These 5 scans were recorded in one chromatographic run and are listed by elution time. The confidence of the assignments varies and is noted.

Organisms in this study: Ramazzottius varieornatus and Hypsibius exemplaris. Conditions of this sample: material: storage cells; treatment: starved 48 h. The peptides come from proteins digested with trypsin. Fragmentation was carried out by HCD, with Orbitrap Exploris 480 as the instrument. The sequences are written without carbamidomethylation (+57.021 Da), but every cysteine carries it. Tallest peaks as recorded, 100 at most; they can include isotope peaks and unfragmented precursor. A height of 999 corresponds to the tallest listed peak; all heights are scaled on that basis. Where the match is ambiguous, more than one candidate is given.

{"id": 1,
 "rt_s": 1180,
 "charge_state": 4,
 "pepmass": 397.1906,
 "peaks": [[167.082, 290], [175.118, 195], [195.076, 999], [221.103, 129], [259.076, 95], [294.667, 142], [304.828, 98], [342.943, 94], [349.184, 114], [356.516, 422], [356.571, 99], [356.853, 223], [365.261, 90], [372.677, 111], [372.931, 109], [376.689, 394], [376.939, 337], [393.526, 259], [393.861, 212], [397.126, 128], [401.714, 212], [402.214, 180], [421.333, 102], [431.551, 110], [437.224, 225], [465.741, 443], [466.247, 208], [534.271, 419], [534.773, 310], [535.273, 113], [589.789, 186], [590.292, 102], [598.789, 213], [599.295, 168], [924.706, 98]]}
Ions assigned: y7^2+ 465.741, y8^3+ 356.516, y8^2+ 534.271, y8^2+ isotope 534.773, y10^3+ 437.224, y8^3+ isotope 356.853, y9^2+ 598.789, y6^2+ 401.714, y1 175.118, y9-H2O^2+ 589.789, y6^2+ isotope 402.214, y9^2+ isotope 599.295, y4^2+ 294.667, y8^2+ 2nd isotope 535.273, y9-H2O^2+ isotope 590.292, b2-H2O 259.076
Best candidate: EM[Oxidation]IEHQVDRQER - 98%
Share of listed intensity explained: 48%; From protein: CAHS14 (RvY_16824-1, A0A1D1VZY1); Position in protein: 319-330; Organism: Ramazzottius varieornatus

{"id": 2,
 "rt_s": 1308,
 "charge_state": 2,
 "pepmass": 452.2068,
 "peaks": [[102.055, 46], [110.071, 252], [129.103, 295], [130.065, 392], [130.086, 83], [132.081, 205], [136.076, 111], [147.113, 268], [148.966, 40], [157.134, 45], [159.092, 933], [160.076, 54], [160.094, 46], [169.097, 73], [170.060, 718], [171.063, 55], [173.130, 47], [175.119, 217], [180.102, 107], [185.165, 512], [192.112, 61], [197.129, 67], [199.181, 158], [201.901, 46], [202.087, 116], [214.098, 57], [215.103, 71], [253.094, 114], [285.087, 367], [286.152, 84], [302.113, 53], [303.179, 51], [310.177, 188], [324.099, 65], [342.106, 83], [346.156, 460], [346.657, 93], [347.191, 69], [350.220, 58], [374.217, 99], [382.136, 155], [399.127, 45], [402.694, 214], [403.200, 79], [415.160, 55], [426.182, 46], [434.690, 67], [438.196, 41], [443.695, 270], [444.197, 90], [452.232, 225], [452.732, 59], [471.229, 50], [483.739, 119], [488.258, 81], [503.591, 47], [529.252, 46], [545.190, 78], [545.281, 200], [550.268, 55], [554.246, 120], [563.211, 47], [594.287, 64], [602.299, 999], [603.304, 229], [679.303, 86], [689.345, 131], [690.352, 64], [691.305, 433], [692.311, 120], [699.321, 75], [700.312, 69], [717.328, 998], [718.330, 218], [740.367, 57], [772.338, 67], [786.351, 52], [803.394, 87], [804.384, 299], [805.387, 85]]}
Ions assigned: y6 602.299, y7 717.328, Imm-W 159.092, precursor-NH3^2+ 443.695, y6 isotope 603.304, y7 isotope 718.330, y1 175.119, y5 545.281, y3 374.217, precursor-NH3^2+ isotope 444.197, y2-NH3 286.152, y4 488.258, y7-H2O 699.321, y7-NH3 700.312, b2 302.113, y2 303.179, y4-NH3 471.229, Imm-W isotope 160.094
Best candidate: WDGGNAQR - 99%
Share of listed intensity explained: 36%; From protein: FABP4 (RvY_03638-1, A0A1D1USF8); Position in protein: 122-129; Organism: Ramazzottius varieornatus

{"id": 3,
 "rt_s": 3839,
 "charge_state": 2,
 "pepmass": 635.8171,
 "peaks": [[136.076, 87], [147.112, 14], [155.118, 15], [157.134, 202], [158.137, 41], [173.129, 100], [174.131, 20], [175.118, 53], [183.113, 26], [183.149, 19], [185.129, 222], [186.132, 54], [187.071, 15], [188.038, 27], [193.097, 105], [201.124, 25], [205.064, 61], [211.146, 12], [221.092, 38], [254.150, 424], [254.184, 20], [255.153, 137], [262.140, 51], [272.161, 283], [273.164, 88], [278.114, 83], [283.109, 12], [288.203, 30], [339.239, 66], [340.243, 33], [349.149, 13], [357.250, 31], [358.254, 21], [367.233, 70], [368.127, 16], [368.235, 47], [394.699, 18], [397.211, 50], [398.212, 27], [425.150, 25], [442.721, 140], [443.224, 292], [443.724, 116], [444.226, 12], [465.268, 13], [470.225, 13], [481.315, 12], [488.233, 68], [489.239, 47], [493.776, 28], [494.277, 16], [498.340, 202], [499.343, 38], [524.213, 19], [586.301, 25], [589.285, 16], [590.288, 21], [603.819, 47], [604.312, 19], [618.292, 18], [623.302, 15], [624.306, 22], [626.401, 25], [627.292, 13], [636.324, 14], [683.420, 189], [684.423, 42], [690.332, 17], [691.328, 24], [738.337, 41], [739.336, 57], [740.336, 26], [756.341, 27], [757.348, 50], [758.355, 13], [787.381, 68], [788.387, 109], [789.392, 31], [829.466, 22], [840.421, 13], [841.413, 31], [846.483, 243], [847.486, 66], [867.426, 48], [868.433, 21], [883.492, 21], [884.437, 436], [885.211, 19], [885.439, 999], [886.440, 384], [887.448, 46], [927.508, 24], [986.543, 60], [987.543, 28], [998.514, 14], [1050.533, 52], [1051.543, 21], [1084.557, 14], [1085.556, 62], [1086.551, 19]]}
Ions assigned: y7 846.483, y4 498.340, y6 683.420, a2 193.097, Imm-Y 136.076, b3 278.114, y7 isotope 847.486, y9-CH4SO 986.543, y1 175.118, y9 1050.533, precursor-CH4SO^2+ 603.819, y6 isotope 684.423, y4 isotope 499.343, b2 221.092, y2 288.203, y9-CH4SO isotope 987.543, b4 425.150, y5 626.401, y9 isotope 1051.543, b5-CH4SO 524.213, y4-NH3 481.315
Best candidate: GYGM[Oxidation]YGQPILR - 98%
Share of listed intensity explained: 20%; From protein: RNA helicase (RvY_00717-1, A0A1D1UDR6); Position in protein: 222-232; Organism: Ramazzottius varieornatus
Probably mixed in: ALSIPPTTPEDK, 2+, precursor 634.84. Ions: y1 147.112, b2 185.129, y2 262.140, b3 272.161, y4 488.233, y5 589.285, y6 690.332, y7 787.381, y8 884.437, y10 1084.557

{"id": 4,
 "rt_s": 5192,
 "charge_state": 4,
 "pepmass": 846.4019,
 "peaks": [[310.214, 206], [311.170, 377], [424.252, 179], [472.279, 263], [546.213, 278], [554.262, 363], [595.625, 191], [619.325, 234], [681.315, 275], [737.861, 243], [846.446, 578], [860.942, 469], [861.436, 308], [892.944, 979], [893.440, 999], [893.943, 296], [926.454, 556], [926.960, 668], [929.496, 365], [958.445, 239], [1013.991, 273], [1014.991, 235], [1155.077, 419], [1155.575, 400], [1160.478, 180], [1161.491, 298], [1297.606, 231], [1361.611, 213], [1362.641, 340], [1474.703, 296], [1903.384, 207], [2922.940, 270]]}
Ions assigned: y16^2+ isotope 893.440, y16^2+ 892.944, y16-CH4SO^2+ 860.942, PNV internal 311.170, y16-CH4SO^2+ isotope 861.436, y16^2+ 2nd isotope 893.943, y13 1474.703, b4 546.213, y12^2+ 681.315, y18^2+ 1013.991, y4 472.279, y13^2+ 737.861, y5 619.325, y12 1361.611, PVL internal 310.214, y16^3+ 595.625, b10 1160.478, PNVL internal 424.252
Best candidate: FM[Oxidation]HNPPAFDSPVLEPNVLAADYHANM[Oxidation]PVEK - 60%

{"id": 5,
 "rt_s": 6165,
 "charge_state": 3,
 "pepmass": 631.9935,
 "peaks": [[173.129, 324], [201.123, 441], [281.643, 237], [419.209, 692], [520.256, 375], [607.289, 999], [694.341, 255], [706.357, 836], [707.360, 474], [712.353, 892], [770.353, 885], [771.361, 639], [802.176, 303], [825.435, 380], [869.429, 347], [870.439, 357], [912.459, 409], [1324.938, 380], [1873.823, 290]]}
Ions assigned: y5 607.289, y6 770.353, y6-CH4SO 706.357, y3 419.209, y6 isotope 771.361, y6-CH4SO isotope 707.360, b2 201.123, y4 520.256, a2 173.129
Best candidate: LSPTGELVDIVYSTPM[Oxidation]R - 90%
Share of listed intensity explained: 60%; From protein: Vitellogenin (RvY_01318-1, A0A1D1UN12); Position in protein: 1483-1499; Organism: Ramazzottius varieornatus